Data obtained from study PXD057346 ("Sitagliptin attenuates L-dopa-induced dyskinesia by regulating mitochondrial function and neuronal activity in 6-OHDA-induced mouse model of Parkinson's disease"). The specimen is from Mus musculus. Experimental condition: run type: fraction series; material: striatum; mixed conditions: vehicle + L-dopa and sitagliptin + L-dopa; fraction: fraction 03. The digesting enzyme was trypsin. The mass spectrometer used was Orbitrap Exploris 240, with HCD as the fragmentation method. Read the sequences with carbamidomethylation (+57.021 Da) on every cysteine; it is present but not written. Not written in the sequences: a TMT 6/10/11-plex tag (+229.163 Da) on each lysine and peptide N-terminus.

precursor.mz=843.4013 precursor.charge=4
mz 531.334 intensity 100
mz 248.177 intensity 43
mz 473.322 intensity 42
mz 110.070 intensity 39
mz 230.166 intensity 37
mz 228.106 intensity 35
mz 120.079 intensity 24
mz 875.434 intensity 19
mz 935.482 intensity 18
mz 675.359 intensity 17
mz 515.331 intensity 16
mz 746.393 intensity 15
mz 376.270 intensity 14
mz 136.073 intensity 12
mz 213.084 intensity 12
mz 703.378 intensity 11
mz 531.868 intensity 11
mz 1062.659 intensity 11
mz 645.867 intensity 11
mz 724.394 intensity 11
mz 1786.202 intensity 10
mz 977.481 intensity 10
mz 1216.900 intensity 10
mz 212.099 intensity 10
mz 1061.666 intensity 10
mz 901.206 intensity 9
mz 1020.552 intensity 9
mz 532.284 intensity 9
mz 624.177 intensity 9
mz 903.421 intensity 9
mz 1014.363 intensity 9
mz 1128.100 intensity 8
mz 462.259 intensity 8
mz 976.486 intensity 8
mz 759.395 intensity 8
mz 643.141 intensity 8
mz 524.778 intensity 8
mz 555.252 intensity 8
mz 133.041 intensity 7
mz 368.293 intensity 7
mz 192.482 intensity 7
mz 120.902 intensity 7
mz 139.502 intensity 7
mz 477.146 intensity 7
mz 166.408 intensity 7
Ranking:
- VSVCAETFNPDEEEEDNDPRVVHPK [highly likely]
Modifications: only the fixed ones
Calculated monoisotopic mass: 3369.6189 Da
Precursor error: -12.7 ppm
Cleavages seen: 10 of 24
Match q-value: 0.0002
Protein: cAMP-dependent protein kinase type II-alpha regulatory subunit (Prkar2a, P12367)
Protein positions: 95-119
Species: Mus musculus
Peak annotations:
ion	m/z
y7++	531.334
y2	473.322
imm. H	110.070
tag ion	230.166
imm. F	120.079
b6	875.434
b4	675.359
b3	515.331
b5	746.393
y1	376.270
PD internal	213.084
y10++	703.378
y9++	645.867
b7 M+1	977.481
NP internal	212.099
y7	1061.666
b7	976.486
imm. C(cam)	133.041